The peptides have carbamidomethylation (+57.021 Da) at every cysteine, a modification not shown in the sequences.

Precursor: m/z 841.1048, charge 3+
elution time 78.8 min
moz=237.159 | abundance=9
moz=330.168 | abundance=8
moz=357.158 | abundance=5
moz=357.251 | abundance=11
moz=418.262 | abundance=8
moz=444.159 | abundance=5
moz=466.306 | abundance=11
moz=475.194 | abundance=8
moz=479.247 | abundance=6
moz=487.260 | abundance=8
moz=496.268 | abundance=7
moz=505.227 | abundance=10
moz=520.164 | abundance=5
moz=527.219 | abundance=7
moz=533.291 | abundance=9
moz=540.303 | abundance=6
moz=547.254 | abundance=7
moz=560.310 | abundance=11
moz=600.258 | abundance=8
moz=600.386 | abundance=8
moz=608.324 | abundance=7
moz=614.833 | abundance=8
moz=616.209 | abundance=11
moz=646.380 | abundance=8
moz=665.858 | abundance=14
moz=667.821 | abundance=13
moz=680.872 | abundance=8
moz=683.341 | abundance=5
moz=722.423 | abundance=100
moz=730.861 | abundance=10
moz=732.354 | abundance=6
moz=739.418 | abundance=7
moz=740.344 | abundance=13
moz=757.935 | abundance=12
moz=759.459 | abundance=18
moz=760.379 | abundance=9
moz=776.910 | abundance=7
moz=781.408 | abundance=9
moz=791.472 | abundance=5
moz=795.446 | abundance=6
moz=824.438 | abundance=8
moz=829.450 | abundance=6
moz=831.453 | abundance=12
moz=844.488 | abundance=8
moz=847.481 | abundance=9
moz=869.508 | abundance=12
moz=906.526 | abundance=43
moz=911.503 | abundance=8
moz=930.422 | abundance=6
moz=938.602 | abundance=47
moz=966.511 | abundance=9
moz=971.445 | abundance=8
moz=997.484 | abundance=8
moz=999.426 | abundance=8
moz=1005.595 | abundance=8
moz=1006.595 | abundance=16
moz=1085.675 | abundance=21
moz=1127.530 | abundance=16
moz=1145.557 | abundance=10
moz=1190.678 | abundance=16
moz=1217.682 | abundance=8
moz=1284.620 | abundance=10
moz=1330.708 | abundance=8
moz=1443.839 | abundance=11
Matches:
#1 LLTALNECTEWGQVFILDALSK: highly likely
PTMs: only the fixed ones
Precursor mass error: -0.3 ppm
Share of listed intensity explained: 18%
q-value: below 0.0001
Measured neutral mass: 2520.293 Da
Residues the ladder does not order: L1-E10, G12-Q13, A19-K22
Labelled peaks:
moz=237.159 | abundance=9 | ion=n/a
moz=330.168 | abundance=8 | ion=n/a
moz=357.158 | abundance=5 | ion=n/a
moz=357.251 | abundance=11 | ion=n/a
moz=418.262 | abundance=8 | ion=y4
moz=444.159 | abundance=5 | ion=n/a
moz=466.306 | abundance=11 | ion=n/a
moz=475.194 | abundance=8 | ion=n/a
moz=479.247 | abundance=6 | ion=n/a
moz=487.260 | abundance=8 | ion=n/a
moz=496.268 | abundance=7 | ion=n/a
moz=505.227 | abundance=10 | ion=n/a
moz=520.164 | abundance=5 | ion=n/a
moz=527.219 | abundance=7 | ion=n/a
moz=533.291 | abundance=9 | ion=y5
moz=540.303 | abundance=6 | ion=n/a
moz=547.254 | abundance=7 | ion=n/a
moz=560.310 | abundance=11 | ion=n/a
moz=600.258 | abundance=8 | ion=n/a
moz=600.386 | abundance=8 | ion=n/a
moz=608.324 | abundance=7 | ion=n/a
moz=614.833 | abundance=8 | ion=n/a
moz=616.209 | abundance=11 | ion=n/a
moz=646.380 | abundance=8 | ion=y6
moz=665.858 | abundance=14 | ion=n/a
moz=667.821 | abundance=13 | ion=n/a
moz=680.872 | abundance=8 | ion=n/a
moz=683.341 | abundance=5 | ion=n/a
moz=722.423 | abundance=100 | ion=n/a
moz=730.861 | abundance=10 | ion=n/a
moz=732.354 | abundance=6 | ion=n/a
moz=739.418 | abundance=7 | ion=n/a
moz=740.344 | abundance=13 | ion=n/a
moz=757.935 | abundance=12 | ion=n/a
moz=759.459 | abundance=18 | ion=y7
moz=760.379 | abundance=9 | ion=n/a
moz=776.910 | abundance=7 | ion=n/a
moz=781.408 | abundance=9 | ion=n/a
moz=791.472 | abundance=5 | ion=n/a
moz=795.446 | abundance=6 | ion=n/a
moz=824.438 | abundance=8 | ion=n/a
moz=829.450 | abundance=6 | ion=n/a
moz=831.453 | abundance=12 | ion=n/a
moz=844.488 | abundance=8 | ion=n/a
moz=847.481 | abundance=9 | ion=n/a
moz=869.508 | abundance=12 | ion=n/a
moz=906.526 | abundance=43 | ion=y8
moz=911.503 | abundance=8 | ion=n/a
moz=930.422 | abundance=6 | ion=n/a
moz=938.602 | abundance=47 | ion=n/a
moz=966.511 | abundance=9 | ion=n/a
moz=971.445 | abundance=8 | ion=n/a
moz=997.484 | abundance=8 | ion=n/a
moz=999.426 | abundance=8 | ion=n/a
moz=1005.595 | abundance=8 | ion=y9
moz=1006.595 | abundance=16 | ion=n/a
moz=1085.675 | abundance=21 | ion=n/a
moz=1127.530 | abundance=16 | ion=b10-H2O
moz=1145.557 | abundance=10 | ion=b10
moz=1190.678 | abundance=16 | ion=y11
moz=1217.682 | abundance=8 | ion=n/a
moz=1284.620 | abundance=10 | ion=n/a
moz=1330.708 | abundance=8 | ion=n/a
moz=1443.839 | abundance=11 | ion=n/a

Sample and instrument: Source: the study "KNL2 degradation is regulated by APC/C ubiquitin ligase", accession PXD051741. The sample material stems from Arabidopsis thaliana. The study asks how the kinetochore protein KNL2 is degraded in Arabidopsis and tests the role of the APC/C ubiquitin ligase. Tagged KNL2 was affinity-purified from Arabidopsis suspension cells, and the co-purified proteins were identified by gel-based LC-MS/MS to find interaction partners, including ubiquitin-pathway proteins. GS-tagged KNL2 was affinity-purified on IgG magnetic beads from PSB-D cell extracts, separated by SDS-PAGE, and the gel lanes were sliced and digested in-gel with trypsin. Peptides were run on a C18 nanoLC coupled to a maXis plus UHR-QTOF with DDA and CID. Experimental condition: extract: IgG bead affinity purification, in-gel tryptic digest. Digestion protease: trypsin. The measurements were made on maXis.